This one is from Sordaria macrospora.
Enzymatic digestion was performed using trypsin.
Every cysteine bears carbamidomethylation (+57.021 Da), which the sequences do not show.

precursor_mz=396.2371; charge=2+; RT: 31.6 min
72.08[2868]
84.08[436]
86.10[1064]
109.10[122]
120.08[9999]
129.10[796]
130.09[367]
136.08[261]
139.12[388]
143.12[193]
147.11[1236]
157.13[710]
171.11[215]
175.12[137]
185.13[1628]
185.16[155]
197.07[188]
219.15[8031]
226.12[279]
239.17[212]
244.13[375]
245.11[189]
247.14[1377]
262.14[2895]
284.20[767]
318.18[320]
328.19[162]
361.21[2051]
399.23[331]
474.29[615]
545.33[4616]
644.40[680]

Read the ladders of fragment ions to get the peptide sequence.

From precursor m/z 396.2371 and charge 2+, the neutral mass comes to 790.460 Da.

y ladder (C-terminus first), start = water + proton (19.018):
y1 147.11: +128.09 = K
y2 262.14: +115.03 = D
y3 361.21: +99.07 = V
y4 474.29: +113.08 = L/I
y5 545.33: +71.04 = A
y6 644.40: +99.07 = V
Last y -> MH+ (whole peptide): 147.07 = F

The b-ion series, read from the N-terminus, with a start of 1.007 (one proton):
b2 247.14: +246.13 = a gap that may be F + V (this step gives no order)
b3 318.18: +71.04 = A

For the matched peptide, FVALVDK, the calculated mass is 790.459 Da. Telling L from I takes more than these masses.

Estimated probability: 0.99
Peak assignments: 147.11 [y1] | 262.14 [y2] | 361.21 [y3] | 474.29 [y4] | 545.33 [y5] | 644.40 [y6] | 247.14 [b2] | 318.18 [b3] | 129.10 [y1-H2O] | 130.09 [y1-NH3] | 244.13 [y2-H2O] | 245.11 [y2-NH3] | 219.15 [a2] | 143.12 [int. VA-CO] | 157.13 [int. AL-CO] | 171.11 [int. VA] | 185.13 [int. AL] | 284.20 [int. VAL] | 328.19 [int. LVD] | 399.23 [int. ALVD] | 72.08 [immonium V] | 84.08 [immonium K-NH3] | 86.10 [immonium L/I] | 120.08 [immonium F]